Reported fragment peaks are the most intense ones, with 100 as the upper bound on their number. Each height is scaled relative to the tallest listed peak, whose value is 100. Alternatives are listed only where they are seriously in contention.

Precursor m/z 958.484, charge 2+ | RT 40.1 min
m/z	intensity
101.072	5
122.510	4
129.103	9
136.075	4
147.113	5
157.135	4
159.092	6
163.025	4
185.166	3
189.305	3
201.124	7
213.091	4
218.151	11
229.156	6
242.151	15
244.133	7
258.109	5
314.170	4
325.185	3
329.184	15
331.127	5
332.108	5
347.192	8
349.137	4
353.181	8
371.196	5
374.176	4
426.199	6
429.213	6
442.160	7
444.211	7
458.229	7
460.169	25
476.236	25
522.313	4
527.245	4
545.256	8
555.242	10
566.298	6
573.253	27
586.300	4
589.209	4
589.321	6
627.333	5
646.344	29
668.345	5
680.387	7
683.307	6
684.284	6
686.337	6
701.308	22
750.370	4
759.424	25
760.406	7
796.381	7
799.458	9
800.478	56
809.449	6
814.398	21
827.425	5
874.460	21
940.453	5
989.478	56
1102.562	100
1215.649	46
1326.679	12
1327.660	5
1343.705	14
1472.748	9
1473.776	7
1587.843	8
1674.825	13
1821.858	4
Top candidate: GAISDEQILDDLGIEEAK
Reliability: 0.99
Not ruled out: none close
Mods: none | Formula: C81H134N20O33 | Share of listed intensity explained: 72% | Bonds covered: 15 of 17 | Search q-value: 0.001 | Protein match: Polyribonucleotide nucleotidyltransferase (pnp, A0A1M6B5I4) | Protein positions: 368-385 | Cleavage: one end was not made by the enzyme | Residues the ladder does not order: G1-I3
Peak labels:
a2+ 101.072
y1-H2O+ 129.103
y1+ 147.113
y2-NH3+ 201.124
y2+ 218.151
b3+ 242.151
internal-EQ 258.109
b4+ 329.184
internal-SDE 332.108
y3+ 347.192
internal-EQI-H2O 353.181
internal-EQI 371.196
b5-H2O+ 426.199
b5+ 444.211
y4-H2O+ 458.229
internal-SDEQ 460.169
y4+ 476.236
a6+ 545.256
b6-H2O+ 555.242
b6+ 573.253
y5+ 589.321
y6+ 646.344
b7-H2O+ 683.307
b7-NH3+ 684.284
b7+ 701.308
y7+ 759.424
b8-H2O+ 796.381
b8+ 814.398
y8+ 874.460
y9+ 989.478
y10+ 1102.562
y11+ 1215.649
y12-NH3+ 1326.679
b13+ 1327.660
y12+ 1343.705
y13+ 1472.748
y15+ 1674.825

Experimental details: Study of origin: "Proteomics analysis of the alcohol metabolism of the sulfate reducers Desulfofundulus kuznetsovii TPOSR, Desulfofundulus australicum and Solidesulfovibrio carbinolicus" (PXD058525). Conditions of this sample: organism: Desulfofundulus kuznetsovii; strain: TPOSR; material: cells; genotype: wild type; treatment: electron donor: lactate (control); dose: 20 mM; time: mid-exponential phase; setting: 55 °C. The sample was digested using trypsin. The fragmentation method was HCD, and the measurements were made on Orbitrap Exploris 480.